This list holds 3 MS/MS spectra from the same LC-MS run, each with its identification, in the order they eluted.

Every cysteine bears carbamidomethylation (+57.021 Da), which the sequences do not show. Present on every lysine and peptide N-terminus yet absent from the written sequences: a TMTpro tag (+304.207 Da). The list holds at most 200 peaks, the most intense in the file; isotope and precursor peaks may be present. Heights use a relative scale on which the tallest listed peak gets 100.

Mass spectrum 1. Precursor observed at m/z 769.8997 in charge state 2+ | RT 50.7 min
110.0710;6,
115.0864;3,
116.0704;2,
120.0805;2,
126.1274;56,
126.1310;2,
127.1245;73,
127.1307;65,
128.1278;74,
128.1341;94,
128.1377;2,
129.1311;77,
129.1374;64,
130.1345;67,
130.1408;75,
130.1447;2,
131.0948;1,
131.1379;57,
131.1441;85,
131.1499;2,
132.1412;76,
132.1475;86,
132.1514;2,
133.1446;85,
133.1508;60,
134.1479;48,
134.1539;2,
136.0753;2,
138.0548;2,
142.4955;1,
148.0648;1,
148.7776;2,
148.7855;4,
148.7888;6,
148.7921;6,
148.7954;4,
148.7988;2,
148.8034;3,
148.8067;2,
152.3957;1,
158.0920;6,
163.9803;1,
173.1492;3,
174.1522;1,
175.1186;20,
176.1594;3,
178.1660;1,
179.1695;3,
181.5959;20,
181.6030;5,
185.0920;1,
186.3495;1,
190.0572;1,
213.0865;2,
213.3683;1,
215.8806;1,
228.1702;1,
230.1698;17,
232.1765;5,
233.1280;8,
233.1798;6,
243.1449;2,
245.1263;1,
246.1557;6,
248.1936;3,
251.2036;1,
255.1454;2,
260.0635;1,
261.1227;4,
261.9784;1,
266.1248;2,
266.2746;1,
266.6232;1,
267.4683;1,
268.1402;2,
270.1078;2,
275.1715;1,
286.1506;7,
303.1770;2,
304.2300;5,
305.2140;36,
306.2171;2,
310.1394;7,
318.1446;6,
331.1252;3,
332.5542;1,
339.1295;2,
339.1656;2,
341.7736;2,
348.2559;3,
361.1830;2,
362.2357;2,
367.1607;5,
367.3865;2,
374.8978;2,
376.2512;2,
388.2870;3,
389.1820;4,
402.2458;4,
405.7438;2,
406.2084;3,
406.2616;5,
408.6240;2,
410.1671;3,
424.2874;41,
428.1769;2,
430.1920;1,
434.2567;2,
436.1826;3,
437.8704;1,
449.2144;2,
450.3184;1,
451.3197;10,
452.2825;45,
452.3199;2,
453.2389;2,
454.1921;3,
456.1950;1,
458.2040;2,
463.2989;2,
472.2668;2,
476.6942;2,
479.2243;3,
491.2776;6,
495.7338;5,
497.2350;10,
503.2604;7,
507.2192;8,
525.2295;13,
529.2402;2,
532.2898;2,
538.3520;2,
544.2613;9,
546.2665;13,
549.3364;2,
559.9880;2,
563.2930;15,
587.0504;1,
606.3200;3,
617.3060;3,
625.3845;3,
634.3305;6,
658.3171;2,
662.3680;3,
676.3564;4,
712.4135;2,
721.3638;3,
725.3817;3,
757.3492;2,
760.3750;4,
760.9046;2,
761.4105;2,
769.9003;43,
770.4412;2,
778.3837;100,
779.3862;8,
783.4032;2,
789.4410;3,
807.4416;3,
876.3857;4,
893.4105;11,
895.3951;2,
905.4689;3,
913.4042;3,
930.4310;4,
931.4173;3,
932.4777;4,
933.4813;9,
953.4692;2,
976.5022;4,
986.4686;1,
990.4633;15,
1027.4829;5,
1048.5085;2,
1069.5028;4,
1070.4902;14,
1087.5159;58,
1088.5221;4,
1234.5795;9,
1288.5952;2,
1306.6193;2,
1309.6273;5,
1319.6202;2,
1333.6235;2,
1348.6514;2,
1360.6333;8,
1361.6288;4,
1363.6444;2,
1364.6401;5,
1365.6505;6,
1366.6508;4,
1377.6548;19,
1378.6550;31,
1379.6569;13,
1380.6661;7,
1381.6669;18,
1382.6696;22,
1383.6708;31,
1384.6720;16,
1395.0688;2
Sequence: FPPDGSAPYGAR, 0.99
Chemical formula: C64[13C]7H104N16[15N]2O20; Theoretical neutral mass: 1537.7850 Da; Precursor error: -0.1 ppm; Intensity explained: 76%; Stretches of unproven order: P8-Y9
What each peak is:
175.1186  y1
246.1557  y2
303.1770  y3
563.2930  y5
634.3305  y6
721.3638  y7
361.1830  y7++
778.3837  y8
893.4105  y9
990.4633  y10
495.7338  y10++
1087.5159  y11
544.2613  y11++
452.2825  b1
549.3364  b2
905.4689  b6
976.5022  b7
158.0920  y1-NH3
286.1506  y3-NH3
449.2144  y4-NH3
546.2665  y5-NH3
617.3060  y6-NH3
760.3750  y8-H2O
876.3857  y9-NH3
1069.5028  y11-H2O
1070.4902  y11-NH3
424.2874  a1
769.9003  precursor++
185.0920  int(PD-CO)
213.0865  int(PD)
233.1280  int(PY-CO)
261.1227  int(PY)
270.1078  int(PDG)
310.1394  int(PPD)
318.1446  int(PYG)
331.1252  int(DGSA)
367.1607  int(PPDG)
389.1820  int(APYG)
428.1769  int(PDGSA)
454.1921  int(PPDGS)
525.2295  int(PPDGSA)
120.0805  imm F
136.0753  imm Y
305.2140  whole tag
126.1274  reporter ion
126.1310  reporter ion
127.1245  reporter ion
127.1307  reporter ion
128.1278  reporter ion
128.1341  reporter ion
128.1377  reporter ion
129.1311  reporter ion
129.1374  reporter ion
130.1345  reporter ion
130.1408  reporter ion
130.1447  reporter ion
131.1379  reporter ion
131.1441  reporter ion
131.1499  reporter ion
132.1412  reporter ion
132.1475  reporter ion
132.1514  reporter ion
133.1446  reporter ion
133.1508  reporter ion
134.1479  reporter ion
134.1539  reporter ion
306.2171  whole tag 13C
779.3862  y8 13C
1088.5221  y11 13C

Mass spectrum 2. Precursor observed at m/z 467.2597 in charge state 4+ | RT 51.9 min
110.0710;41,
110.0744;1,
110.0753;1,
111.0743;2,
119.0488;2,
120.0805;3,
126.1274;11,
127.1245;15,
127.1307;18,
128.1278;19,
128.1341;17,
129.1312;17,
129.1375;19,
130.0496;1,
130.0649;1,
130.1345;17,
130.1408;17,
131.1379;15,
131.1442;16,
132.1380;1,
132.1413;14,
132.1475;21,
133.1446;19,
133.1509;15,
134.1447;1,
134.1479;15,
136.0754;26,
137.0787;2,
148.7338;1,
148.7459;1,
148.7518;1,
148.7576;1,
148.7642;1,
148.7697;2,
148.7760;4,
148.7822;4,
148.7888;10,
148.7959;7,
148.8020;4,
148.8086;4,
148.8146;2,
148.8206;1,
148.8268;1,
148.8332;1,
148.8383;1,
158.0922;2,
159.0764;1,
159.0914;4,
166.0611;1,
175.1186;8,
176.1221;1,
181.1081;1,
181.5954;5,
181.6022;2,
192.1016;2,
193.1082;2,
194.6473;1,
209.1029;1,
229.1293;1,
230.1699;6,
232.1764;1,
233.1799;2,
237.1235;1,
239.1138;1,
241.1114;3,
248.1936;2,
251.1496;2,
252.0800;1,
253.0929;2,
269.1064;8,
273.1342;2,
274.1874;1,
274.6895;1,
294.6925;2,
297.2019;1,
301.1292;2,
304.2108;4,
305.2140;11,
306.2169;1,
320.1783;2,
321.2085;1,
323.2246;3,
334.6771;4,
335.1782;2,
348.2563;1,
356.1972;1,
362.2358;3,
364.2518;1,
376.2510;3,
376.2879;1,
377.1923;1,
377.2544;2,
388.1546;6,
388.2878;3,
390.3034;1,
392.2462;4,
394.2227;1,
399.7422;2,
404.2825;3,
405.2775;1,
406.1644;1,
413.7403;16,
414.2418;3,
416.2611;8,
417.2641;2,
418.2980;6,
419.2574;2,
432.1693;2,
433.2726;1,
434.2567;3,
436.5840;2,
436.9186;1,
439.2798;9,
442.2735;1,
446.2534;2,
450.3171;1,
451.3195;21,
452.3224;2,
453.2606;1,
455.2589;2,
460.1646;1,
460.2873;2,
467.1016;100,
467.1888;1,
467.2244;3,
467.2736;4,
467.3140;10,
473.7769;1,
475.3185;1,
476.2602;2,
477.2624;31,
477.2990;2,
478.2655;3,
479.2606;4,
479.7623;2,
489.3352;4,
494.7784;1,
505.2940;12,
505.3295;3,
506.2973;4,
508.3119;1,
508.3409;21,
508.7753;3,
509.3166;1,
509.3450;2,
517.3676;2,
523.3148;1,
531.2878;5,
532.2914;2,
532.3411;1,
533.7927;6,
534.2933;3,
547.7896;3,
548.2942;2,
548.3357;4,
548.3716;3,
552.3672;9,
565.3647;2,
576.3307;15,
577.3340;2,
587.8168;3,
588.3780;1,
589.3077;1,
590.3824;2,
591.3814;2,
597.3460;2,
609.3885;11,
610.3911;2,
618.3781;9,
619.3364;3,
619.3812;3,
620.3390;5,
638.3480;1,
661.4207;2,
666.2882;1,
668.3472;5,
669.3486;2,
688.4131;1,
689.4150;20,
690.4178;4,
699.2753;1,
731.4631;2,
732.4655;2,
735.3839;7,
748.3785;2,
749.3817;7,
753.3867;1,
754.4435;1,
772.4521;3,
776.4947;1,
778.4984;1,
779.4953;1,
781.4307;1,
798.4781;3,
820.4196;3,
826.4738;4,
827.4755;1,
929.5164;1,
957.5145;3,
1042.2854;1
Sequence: GDVLHMHYTGK, 0.99
Chemical formula: C71[13C]14H134N18[15N]4O22S; Theoretical neutral mass: 1865.0115 Da; Precursor error: -1.0 ppm; Intensity explained: 56%; Stretches of unproven order: none
What each peak is:
451.3195  y1
508.3409  y2
609.3885  y3
772.4521  y4
455.2589  y5++
589.3077  y7++
362.2358  b1
477.2624  b2
576.3307  b3
689.4150  b4
826.4738  b5
413.7403  b5++
957.5145  b6
479.2606  b6++
547.7896  b7++
591.3814  y3-H2O
754.4435  y4-H2O
446.2534  y5-H2O++
548.3357  a3
661.4207  a4
798.4781  a5
929.5164  a6
159.0764  int(TG)
241.1114  int(HM-CO)
251.1496  int(LH)
269.1064  int(HM)
273.1342  int(HY-CO)
301.1292  int(HY)
406.1644  int(HMH)
432.1693  int(MHY)
110.0710  imm H
136.0754  imm Y
305.2140  whole tag
126.1274  reporter ion
127.1245  reporter ion
127.1307  reporter ion
128.1278  reporter ion
128.1341  reporter ion
129.1312  reporter ion
129.1375  reporter ion
130.1345  reporter ion
130.1408  reporter ion
131.1379  reporter ion
131.1442  reporter ion
132.1380  reporter ion
132.1413  reporter ion
132.1475  reporter ion
133.1446  reporter ion
133.1509  reporter ion
134.1447  reporter ion
134.1479  reporter ion
111.0743  imm H 13C
137.0787  imm Y 13C
306.2169  whole tag 13C
414.2418  b5++ 13C
452.3224  y1 13C
478.2655  b2 13C
479.7623  b6++ 13C
509.3450  y2 13C
548.2942  b7++ 13C
577.3340  b3 13C
610.3911  y3 13C
690.4178  b4 13C
827.4755  b5 13C

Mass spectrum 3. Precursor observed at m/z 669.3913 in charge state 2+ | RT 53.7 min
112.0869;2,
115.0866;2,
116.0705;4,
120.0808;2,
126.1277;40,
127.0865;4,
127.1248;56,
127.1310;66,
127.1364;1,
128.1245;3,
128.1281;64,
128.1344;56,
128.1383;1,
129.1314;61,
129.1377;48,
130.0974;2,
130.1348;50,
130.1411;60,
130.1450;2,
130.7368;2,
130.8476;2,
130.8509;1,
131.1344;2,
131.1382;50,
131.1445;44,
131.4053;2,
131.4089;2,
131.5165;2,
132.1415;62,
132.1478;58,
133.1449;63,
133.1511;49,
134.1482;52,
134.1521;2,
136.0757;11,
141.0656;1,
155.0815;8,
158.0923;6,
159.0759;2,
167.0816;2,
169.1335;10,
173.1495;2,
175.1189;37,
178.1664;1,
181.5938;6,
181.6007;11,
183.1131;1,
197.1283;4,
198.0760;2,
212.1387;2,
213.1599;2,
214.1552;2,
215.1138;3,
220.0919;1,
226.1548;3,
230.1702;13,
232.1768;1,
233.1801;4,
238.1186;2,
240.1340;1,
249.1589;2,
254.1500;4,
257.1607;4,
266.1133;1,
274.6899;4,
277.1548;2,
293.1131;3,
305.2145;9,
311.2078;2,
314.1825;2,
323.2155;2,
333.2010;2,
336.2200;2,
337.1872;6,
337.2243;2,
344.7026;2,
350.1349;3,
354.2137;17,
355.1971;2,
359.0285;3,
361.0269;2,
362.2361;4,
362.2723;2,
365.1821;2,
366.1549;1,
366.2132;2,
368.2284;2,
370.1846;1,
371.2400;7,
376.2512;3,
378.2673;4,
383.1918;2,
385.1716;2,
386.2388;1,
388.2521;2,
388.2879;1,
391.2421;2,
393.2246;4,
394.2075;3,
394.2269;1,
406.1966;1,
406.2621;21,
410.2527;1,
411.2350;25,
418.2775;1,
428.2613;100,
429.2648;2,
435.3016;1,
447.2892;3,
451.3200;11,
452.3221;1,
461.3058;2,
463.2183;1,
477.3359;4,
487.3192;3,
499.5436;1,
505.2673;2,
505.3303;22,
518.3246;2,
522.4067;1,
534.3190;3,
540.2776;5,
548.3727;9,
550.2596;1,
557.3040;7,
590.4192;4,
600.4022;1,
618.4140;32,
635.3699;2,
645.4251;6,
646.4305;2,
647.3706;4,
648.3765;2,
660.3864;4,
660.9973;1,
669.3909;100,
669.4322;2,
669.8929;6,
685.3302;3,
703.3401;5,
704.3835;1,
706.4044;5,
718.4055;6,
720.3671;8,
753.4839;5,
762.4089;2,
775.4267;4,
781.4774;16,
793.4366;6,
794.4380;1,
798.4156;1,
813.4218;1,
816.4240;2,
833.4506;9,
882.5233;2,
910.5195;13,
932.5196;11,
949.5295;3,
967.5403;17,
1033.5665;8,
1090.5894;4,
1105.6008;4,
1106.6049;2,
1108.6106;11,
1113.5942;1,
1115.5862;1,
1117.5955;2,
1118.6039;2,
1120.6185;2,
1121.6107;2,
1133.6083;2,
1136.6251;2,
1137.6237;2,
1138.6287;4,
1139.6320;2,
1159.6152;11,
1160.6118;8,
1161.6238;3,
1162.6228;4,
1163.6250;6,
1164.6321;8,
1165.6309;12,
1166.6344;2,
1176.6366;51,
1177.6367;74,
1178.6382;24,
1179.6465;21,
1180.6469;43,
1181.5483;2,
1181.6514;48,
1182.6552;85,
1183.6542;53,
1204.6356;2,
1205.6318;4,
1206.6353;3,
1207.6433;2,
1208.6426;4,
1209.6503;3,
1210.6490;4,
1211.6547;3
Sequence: TVLYEGPVR, 0.99
Chemical formula: C55[13C]7H101N13[15N]2O17; Theoretical neutral mass: 1336.7675 Da; Precursor error: +0.4 ppm; Intensity explained: 64%; Stretches of unproven order: P7-V8
What each peak is:
175.1189  y1
371.2400  y3
428.2613  y4
557.3040  y5
720.3671  y6
833.4506  y7
932.5196  y8
406.2621  b1
505.3303  b2
618.4140  b3
781.4774  b4
910.5195  b5
967.5403  b6
158.0923  y1-NH3
257.1607  y2-NH3
354.2137  y3-NH3
410.2527  y4-H2O
411.2350  y4-NH3
540.2776  y5-NH3
703.3401  y6-NH3
816.4240  y7-NH3
487.3192  b2-H2O
600.4022  b3-H2O
949.5295  b6-H2O
378.2673  a1
477.3359  a2
590.4192  a3
753.4839  a4
882.5233  a5
660.3864  precursor-H2O++
669.3909  precursor++
254.1500  int(GPV)
350.1349  int(YEG)
383.1918  int(EGPV)
406.1966  int(LYE)
463.2183  int(LYEG)
505.2673  int(VLYE)
112.0869  imm R-NH3
136.0757  imm Y
305.2145  whole tag
126.1277  reporter ion
127.1248  reporter ion
127.1310  reporter ion
127.1364  reporter ion
128.1245  reporter ion
128.1281  reporter ion
128.1344  reporter ion
128.1383  reporter ion
129.1314  reporter ion
129.1377  reporter ion
130.1348  reporter ion
130.1411  reporter ion
130.1450  reporter ion
131.1344  reporter ion
131.1382  reporter ion
131.1445  reporter ion
132.1415  reporter ion
132.1478  reporter ion
133.1449  reporter ion
133.1511  reporter ion
134.1482  reporter ion
134.1521  reporter ion
429.2648  y4 13C
669.8929  precursor++ 13C

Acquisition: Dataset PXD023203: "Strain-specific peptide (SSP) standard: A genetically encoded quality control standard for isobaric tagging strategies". This sample is of Mus musculus origin. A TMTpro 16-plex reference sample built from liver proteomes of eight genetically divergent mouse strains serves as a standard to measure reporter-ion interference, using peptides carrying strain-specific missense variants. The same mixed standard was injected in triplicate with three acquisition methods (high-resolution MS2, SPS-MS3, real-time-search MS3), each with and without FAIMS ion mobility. Recorded for this sample: material: liver; mixed channels: liver from 8 mouse strains (129S1/SvImJ, A/J, C57BL/6J, CAST/EiJ, NOD/ShiLtJ, NZO/HlLtJ, PWK/PhJ, WSB/EiJ). Digestion protease: trypsin. MS/MS on Orbitrap Eclipse, fragmentation by HCD.